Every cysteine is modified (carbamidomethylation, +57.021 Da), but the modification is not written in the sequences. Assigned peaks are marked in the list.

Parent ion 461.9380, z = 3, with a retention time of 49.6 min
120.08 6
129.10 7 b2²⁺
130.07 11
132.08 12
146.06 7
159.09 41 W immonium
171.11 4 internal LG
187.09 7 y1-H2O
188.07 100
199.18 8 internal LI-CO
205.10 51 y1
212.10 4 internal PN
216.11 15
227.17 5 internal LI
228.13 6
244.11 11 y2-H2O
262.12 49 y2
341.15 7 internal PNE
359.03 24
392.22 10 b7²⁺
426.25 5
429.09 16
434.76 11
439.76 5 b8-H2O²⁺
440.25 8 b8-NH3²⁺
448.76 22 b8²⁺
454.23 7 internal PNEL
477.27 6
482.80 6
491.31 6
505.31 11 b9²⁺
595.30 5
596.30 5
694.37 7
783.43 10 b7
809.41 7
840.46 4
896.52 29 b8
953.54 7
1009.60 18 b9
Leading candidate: KKVSPNELILGW
Posterior probability: 0.99
Theoretical neutral mass: 1382.7922 Da | Share of listed intensity explained: 54% | Protein: Eukaryotic translation initiation factor 3 subunit F (EIF3F, O00303) | Location: 161-172 | Protein's organism: Homo sapiens | Measured neutral mass: 1382.792 Da | Cleavage: one end was not made by the enzyme

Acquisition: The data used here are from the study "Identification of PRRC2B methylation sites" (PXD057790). Material from Homo sapiens was analysed. Sample details: strain: HEK 293T; extract: chymotrypsin digest. The digestion used chymotrypsin. Recorded with HCD fragmentation (instrument: Q Exactive).